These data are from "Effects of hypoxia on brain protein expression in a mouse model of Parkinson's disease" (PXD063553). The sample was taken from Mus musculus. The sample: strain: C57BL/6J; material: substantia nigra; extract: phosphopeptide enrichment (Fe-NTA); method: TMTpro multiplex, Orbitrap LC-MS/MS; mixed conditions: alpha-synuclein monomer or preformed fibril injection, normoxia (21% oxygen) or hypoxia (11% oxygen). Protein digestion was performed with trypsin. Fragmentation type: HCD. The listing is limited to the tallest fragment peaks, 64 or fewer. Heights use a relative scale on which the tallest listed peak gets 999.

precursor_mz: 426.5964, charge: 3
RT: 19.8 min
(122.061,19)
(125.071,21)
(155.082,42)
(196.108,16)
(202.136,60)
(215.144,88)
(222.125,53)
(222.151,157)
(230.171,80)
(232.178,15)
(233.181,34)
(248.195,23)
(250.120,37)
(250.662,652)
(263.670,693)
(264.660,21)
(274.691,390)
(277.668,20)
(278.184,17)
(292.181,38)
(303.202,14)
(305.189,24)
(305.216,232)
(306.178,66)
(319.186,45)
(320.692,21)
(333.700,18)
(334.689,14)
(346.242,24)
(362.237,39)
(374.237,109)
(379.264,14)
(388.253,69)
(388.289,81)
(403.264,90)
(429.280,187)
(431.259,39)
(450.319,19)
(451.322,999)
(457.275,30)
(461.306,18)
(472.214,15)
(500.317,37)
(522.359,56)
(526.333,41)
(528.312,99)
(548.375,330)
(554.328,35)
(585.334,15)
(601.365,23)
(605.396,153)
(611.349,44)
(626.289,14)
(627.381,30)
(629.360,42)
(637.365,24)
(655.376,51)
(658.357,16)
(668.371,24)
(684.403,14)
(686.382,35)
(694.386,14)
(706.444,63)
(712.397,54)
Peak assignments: 451.322 -> y(1), 305.216 -> intact tag, 362.237 -> b(1), 627.381 -> b(4)
Proposed peptides:
1. [+304.2071]-GAPPAEK[+304.2071] 85%
Calculated monoisotopic mass: 1276.7636 Da; Precursor mass error: +2.9 ppm; Explained intensity: 22%; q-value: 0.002; Source protein: Guanine nucleotide-exchange factor SEC12 (Preb, Q9WUQ2); Position in protein: 120-126; Neutral mass: 1276.767 Da; Order not fixed by the main ion series: A2-P4, A5-E6